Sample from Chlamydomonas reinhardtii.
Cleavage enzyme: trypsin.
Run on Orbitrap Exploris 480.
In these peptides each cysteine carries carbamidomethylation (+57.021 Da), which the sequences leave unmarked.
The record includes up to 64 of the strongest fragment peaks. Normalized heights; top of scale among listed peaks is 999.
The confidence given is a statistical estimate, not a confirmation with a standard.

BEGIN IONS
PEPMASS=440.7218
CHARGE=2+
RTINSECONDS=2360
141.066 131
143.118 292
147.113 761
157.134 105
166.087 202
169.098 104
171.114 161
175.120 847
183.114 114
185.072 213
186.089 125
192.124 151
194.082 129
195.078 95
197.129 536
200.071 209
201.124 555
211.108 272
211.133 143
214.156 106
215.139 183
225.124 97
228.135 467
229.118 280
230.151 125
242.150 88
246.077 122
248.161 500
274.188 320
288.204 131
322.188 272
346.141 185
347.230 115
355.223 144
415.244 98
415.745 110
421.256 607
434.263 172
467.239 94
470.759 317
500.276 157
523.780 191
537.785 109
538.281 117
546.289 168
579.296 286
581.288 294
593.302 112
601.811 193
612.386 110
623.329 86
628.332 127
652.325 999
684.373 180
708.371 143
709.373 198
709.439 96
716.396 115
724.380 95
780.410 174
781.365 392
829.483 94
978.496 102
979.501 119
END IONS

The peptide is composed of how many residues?
8 residues in total.

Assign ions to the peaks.
175.120	y1
581.288	y5
652.325	y6
781.365	y7
229.118	b2
211.108	b2-H2O
201.124	a2

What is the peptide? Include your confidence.
VEAGFAMR
Probability correct: 0.98

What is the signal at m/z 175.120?
Peak m/z 175.120 -> y1: the last residue (R), charge 1+.

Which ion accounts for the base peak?
At m/z 652.325 the ion is y6, which denotes the last 6 residues (AGFAMR), charge 1+.

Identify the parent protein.
Mitochondrial carrier protein (CHLRE_03g200543v5, A0A2K3DZJ4), residues 323 to 330.

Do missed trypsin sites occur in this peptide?
None.